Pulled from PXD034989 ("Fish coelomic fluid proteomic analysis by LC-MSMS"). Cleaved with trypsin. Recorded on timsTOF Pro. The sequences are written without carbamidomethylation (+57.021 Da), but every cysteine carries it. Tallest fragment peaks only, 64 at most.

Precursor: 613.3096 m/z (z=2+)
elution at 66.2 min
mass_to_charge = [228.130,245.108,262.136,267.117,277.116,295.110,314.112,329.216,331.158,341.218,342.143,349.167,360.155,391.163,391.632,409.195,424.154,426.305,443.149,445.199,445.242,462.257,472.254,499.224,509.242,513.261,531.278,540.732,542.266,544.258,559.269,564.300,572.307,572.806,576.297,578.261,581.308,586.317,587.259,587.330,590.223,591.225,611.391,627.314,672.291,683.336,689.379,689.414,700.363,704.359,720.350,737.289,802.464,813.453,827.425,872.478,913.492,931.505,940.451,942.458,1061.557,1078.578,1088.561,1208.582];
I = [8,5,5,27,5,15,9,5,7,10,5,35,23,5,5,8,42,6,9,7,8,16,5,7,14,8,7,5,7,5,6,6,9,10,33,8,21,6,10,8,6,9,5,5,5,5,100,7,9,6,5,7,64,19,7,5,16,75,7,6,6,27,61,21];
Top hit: M[Oxidation]FEILNLSDK, 99%
PTMs: oxidation on M1
Chemical formula: C54H88N12O18S
Theoretical neutral mass: 1224.6060 Da
Mass error: -1.1 ppm
Explained intensity: 62%
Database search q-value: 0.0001
Observed mass: 1224.605 Da
Residues the ladder does not order: D9-K10
Fragment matches:
- y2, 262.136
- a2, 267.117
- FE internal, 277.116
- b2, 295.110
- y3-H2O, 331.158
- ILN internal, 341.218
- y3, 349.167
- b3-CH4SO, 360.155
- b3, 424.154
- y4, 462.257
- y9-NH3 2+, 531.278
- y5-NH3, 559.269
- y5, 576.297
- prec-CH4SO 2+, 581.308
- b5-CH4SO, 586.317
- y6, 689.379
- b6-CH4SO, 700.363
- y7, 802.464
- b7-CH4SO, 813.453
- y8-H2O, 913.492
- y8, 931.505
- y9-NH3, 1061.557
- y9, 1078.578